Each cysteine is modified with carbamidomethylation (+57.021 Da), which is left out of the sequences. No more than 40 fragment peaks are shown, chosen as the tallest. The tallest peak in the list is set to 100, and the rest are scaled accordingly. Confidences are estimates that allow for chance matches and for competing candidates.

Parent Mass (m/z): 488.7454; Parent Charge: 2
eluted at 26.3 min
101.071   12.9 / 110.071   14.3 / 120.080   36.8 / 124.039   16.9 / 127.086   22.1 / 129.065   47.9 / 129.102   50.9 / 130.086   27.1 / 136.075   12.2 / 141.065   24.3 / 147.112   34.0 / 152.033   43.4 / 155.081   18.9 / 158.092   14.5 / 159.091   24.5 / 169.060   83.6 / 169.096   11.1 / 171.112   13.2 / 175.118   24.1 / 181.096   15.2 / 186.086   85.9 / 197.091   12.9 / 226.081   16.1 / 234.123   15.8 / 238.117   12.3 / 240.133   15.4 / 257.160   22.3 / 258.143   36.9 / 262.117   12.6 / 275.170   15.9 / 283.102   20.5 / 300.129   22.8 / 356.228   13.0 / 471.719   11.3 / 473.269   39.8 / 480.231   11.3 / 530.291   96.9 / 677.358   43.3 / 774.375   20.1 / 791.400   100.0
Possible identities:
1. GQNFGPTQK: very strong, 99%
PTMs: none
Elemental formula: C42H65N13O14
Calculated monoisotopic mass: 975.4774 Da
Intensity explained: 72%
Bonds covered: 6 of 8
Protein match: BMA-GRL-17 (Bma-grl-17, A0A0K0J881)
Location: 113-121
Precursor neutral mass: 975.476 Da
Order not shown by the fragments: G1-Q2, P6-T7
Assigned peaks:
mz,ion
101.071,imm. Q
120.080,imm. F
127.086,int(GP-28)
129.102,y(1)-18
130.086,y(1)-17
147.112,y(1)
155.081,int(GP)
158.092,a(2)
169.060,b(2)-17
186.086,b(2)
234.123,int(NF-28)
257.160,y(2)-18
258.143,y(2)-17
262.117,int(NF)
275.170,y(2)
283.102,b(3)-17
300.129,b(3)
473.269,y(4)
480.231,precursor-17(2+)
530.291,y(5)
677.358,y(6)
774.375,y(7)-17
791.400,y(7)

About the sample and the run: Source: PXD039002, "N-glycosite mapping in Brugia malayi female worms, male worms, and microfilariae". Source species: Brugia malayi. Proteolytic enzyme: trypsin. Fragmentation by HCD; spectra measured on Q Exactive.